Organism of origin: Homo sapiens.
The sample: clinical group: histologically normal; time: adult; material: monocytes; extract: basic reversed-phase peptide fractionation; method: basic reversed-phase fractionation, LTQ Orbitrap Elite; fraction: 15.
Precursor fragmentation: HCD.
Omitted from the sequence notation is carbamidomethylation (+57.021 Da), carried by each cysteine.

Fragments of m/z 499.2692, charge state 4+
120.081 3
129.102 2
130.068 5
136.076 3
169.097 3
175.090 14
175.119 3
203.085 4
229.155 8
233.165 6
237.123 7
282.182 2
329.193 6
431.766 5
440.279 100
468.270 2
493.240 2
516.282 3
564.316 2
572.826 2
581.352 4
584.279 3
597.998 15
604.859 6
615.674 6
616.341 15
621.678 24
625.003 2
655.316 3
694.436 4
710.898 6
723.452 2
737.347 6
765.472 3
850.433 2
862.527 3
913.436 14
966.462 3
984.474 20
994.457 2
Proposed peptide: MATNRPDTLDPALLRPGR 90%
PTMs: none; Precursor error: -2.5 ppm; Intensity explained: 63%; Cleavages seen: 8 of 17; Residues whose order the peaks leave open: N4-R5, P6-D7, T8-D10, P11-R15, P16-G17
Peak identities:
* 169.097 = PA internal
* 175.090 = a_2
* 175.119 = y_1
* 203.085 = b_2
* 282.182 = PAL internal
* 329.193 = y_3
* 431.766 = y_8-NH3²⁺
* 440.279 = y_8²⁺
* 468.270 = y_4-NH3
* 564.316 = y_15³⁺
* 581.352 = y_5-NH3
* 597.998 = y_16³⁺
* 604.859 = y_11²⁺
* 621.678 = y_17³⁺
* 694.436 = y_6-NH3
* 710.898 = y_13²⁺
* 765.472 = y_7-NH3
* 862.527 = y_8-NH3